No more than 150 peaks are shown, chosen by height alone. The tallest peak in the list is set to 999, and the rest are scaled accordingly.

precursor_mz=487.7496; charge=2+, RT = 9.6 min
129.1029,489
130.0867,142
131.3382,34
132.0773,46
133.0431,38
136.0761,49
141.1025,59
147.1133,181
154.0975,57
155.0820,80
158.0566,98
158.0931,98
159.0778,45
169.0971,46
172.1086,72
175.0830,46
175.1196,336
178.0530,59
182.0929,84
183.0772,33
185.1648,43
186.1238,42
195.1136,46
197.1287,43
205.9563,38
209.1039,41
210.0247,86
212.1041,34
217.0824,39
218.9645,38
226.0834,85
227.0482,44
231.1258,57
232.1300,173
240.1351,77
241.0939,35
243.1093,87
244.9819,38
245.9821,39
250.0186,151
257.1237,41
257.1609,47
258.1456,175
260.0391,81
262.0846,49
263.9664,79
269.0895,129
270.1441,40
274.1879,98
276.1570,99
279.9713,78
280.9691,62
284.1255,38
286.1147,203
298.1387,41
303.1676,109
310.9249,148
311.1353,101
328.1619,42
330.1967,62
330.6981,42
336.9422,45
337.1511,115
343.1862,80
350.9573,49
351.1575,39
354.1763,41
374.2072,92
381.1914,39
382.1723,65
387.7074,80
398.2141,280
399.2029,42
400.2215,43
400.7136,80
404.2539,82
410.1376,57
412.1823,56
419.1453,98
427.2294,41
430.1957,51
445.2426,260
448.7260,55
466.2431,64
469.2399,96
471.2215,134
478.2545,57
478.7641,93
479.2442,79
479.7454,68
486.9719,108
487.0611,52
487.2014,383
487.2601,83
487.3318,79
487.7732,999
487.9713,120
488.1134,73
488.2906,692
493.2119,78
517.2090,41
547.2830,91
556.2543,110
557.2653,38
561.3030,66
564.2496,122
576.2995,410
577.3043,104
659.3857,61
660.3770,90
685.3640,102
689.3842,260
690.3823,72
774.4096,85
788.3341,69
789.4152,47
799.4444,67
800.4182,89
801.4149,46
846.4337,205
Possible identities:
  [Carbamyl]-NQIGDKEK (85%)
Calculated monoisotopic mass: 973.4829 Da
Cleavages seen: 6 of 7
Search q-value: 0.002
Protein: Endoplasmic reticulum chaperone BiP (HSPA5, P11021)
Taxon: Homo sapiens
Precursor neutral mass: 973.485 Da
Stretches of unproven order: G4-D5
Annotated peaks:
* 129.1029 = y1-H2O+
* 576.2995 = y5+
* 689.3842 = y6+
* 286.1147 = b2+
* 147.1133 = y1+
* 258.1456 = y2-H2O+
* 130.0867 = y1-NH3+
* 269.0895 = b2-NH3+
* 577.3043 = y5+ isotope
* 276.1570 = y2+
* 158.0566 = b1+
* 800.4182 = y7-NH3+
* 404.2539 = y3+
* 400.7136 = y7-NH3++
* 479.2442 = precursor-NH3++
* 690.3823 = y6+ isotope
* 479.7454 = precursor-NH3++ isotope
* 799.4444 = y7-H2O+
* 382.1723 = b3-NH3+
* 430.1957 = int(GDKE)
* 801.4149 = y7-NH3+ isotope
* 400.2215 = y7-H2O++
* 399.2029 = b3+
* 381.1914 = b3-H2O+

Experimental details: Sample species: Homo sapiens. Experimental condition: material: conditioned medium; extract: GFP-trap immunoprecipitation after DTBP cross-linking. Peptides were generated by digestion with trypsin. Fragmentation: HCD; instrument: Q Exactive HF.